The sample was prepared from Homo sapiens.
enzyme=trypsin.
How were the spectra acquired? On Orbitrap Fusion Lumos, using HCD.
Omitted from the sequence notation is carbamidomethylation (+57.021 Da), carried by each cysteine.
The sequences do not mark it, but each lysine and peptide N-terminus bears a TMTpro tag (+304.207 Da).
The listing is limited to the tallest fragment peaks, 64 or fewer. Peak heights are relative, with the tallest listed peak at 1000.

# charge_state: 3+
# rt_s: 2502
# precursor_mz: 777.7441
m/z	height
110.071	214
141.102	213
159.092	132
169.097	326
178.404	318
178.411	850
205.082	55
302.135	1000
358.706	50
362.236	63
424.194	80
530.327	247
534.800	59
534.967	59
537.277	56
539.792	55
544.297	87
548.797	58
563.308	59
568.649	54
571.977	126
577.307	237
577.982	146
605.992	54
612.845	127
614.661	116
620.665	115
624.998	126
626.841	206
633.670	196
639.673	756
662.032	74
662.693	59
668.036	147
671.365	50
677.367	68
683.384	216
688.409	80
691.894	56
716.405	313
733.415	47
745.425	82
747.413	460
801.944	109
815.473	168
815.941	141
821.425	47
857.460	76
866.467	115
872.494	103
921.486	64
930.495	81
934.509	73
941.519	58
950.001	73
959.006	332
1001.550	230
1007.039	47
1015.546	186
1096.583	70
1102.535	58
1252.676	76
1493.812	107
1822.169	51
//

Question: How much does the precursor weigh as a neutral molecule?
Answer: 2330.210 Da, calculated as (m/z − 1.00728) × 3.

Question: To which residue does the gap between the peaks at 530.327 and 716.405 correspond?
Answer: The difference is 186.078, which corresponds to tryptophan (W), residue mass 186.079.

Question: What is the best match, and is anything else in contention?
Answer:
- GPAWVGSHGVLQHTQGLPAD (near certain, 99%)

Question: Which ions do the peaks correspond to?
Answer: 302.135 y3, 747.413 b12++, 959.006 b16++, 169.097 internal PA, 716.405 b4, 530.327 b3, 577.307 b9++, 683.384 b11++, 110.071 immonium H, 141.102 internal PA-CO, 626.841 b10++, 1015.546 b17++, 815.473 b5, 815.941 b13++, 159.092 immonium W, 866.467 b14++, 1493.812 b12, 872.494 b6, 930.495 b15++, 688.409 a4, 424.194 internal HTQG, 857.460 b14-H2O++, 1252.676 b10, 950.001 b16-H2O++, 1096.583 b8, 921.486 b15-H2O++, 362.236 b1, 548.797 b8++, 941.519 b7-H2O, 205.082 y2, 539.792 b8-H2O++, 1007.039 b17-NH3++

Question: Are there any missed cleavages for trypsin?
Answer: No missed sites.